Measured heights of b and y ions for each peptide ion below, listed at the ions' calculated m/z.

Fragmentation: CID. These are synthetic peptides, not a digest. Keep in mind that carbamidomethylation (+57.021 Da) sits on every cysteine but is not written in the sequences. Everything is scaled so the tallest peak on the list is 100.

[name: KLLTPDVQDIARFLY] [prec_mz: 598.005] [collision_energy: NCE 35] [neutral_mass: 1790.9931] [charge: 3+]
#mass|abundance|label
749.4248|100|b13(2+)
669.3719|50|y5
675.8906|23|b12(2+)
182.0812|18|y1
562.3215|17|b10(2+)
668.3978|17|b6
668.8484|17|y11(2+)
456.3181|17|b4
562.8086|13|y9(2+)
897.4828|13|y7
553.3708|10|b5
448.2660|9|b8(2+)
505.7795|9|b9(2+)
1010.5517|6|b9
782.4559|6|y6
767.4662|6|b7
442.2336|5|y3
513.2744|5|y8(2+)
295.1652|5|y2
355.2704|4|b3
391.7316|4|y6(2+)
895.5247|4|b8
449.2451|4|y7(2+)
719.3723|3|y12(2+)
384.2367|3|b7(2+)
832.4564|1|y14(2+)
1025.5415|1|y8
775.9143|1|y13(2+)
335.1896|1|y5(2+)
242.1863|1|b2
1123.6357|1|b10
1239.6368|1|y10
1497.8424|1|b13
1124.6099|1|y9
597.8401|1|b11(2+)
1194.6729|1|b11

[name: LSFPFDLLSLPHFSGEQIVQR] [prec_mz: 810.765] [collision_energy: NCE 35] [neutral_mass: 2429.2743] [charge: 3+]
#mass|abundance|label
1042.0522|100|y18(2+)
649.3360|15|y11(2+)
862.4781|10|y15(2+)
749.3940|8|y13(2+)
993.5258|7|y17(2+)
1159.1024|7|y20(2+)
705.8781|6|y12(2+)
1020.5400|4|b9
707.3399|3|b6
916.4847|3|y8
933.5081|2|b8
1297.6648|2|y11
1133.6241|2|b10
801.4218|2|b14(2+)
829.4526|1|y7
1063.5531|1|y9
1064.5593|1|b19(2+)
643.3886|1|y5
515.3300|1|y4
1128.5886|1|b20(2+)
348.1918|1|b3
402.2459|1|y3
445.2445|1|b4
532.2802|1|y9(2+)
303.1775|1|y2
415.2299|1|y7(2+)
592.3130|1|b5
1200.6119|1|y10
805.9361|1|y14(2+)
322.1979|1|y5(2+)
1367.7358|1|b12
458.7460|1|y8(2+)
258.1686|1|y4(2+)
894.4538|1|b16(2+)
1410.7488|1|y12
684.3715|1|b12(2+)
1497.7809|1|y13

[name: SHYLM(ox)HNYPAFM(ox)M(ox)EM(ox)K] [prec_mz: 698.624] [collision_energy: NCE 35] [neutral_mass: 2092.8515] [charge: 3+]
#mass|abundance|label
531.7267|100|b8(2+)
935.3671|79|y7
935.3876|79|y14(2+)
1032.4199|67|y8
516.7136|52|y8(2+)
450.1951|44|b7(2+)
689.3058|27|b11(2+)
1062.4462|26|b8
615.7717|19|b10(2+)
853.8559|14|y13(2+)
225.0982|13|b2
864.3300|10|y6
388.1616|10|b3
598.2452|9|y9(2+)
655.2667|8|y10(2+)
580.2531|7|b9(2+)
1195.4833|7|y9
974.3802|7|b15(2+)
900.8625|6|b14(2+)
762.8235|5|b12(2+)
717.2616|5|y5
899.3829|5|b7
393.1736|4|b6(2+)
785.3399|4|b6
570.2262|4|y4
648.2810|4|b5
797.3138|4|y12(2+)
294.1482|4|y2
501.2456|4|b4
723.7961|4|y11(2+)
432.6686|3|y6(2+)
836.3412|3|b13(2+)
423.1908|2|y3
1230.5360|1|b10
1309.5261|1|y10
359.1344|1|y5(2+)
212.0990|1|y3(2+)
1446.5851|1|y11
1524.6399|1|b12